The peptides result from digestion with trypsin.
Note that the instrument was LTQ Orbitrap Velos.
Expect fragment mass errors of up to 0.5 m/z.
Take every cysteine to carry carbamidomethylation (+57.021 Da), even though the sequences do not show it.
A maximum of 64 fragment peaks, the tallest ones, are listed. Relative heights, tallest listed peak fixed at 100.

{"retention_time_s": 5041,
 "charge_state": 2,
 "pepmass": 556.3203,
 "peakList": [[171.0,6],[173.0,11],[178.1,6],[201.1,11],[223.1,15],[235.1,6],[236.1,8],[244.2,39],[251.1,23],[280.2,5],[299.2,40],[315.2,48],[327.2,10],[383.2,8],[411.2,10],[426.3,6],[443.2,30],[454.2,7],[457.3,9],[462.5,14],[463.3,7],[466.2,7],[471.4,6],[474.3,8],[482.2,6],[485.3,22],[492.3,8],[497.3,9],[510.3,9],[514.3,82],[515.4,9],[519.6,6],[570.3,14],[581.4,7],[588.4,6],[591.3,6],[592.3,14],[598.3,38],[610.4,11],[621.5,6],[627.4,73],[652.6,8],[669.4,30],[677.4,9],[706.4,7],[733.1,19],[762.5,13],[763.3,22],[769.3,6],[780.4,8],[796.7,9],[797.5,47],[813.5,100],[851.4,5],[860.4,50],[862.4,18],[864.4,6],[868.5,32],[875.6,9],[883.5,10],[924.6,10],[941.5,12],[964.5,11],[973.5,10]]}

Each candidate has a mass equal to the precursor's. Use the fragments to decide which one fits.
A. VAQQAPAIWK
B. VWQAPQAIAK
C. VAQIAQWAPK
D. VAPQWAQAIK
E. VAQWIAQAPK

Answer: E
Matched ions (b and y): 5 for A, 2 for B, 9 for C, 3 for D and 15 for E.

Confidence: almost certain
Annotated peaks: {"y7": 813.5, "y5": 514.3, "y6": 627.4, "y3": 315.2, "b7": 797.5, "b3": 299.2, "y2": 244.2, "b5": 598.3, "b8": 868.5, "b6": 669.4, "y4": 443.2, "b4": 485.3, "a5": 570.3, "y8": 941.5, "y6-NH3": 610.4, "y5-NH3": 497.3, "a4": 457.3, "y5+i": 515.4, "b7-NH3": 780.4, "b5-NH3": 581.4, "b2": 171.0, "a7": 769.3, "y8(2+)": 471.4, "y4-NH3": 426.3, "b8-NH3": 851.4}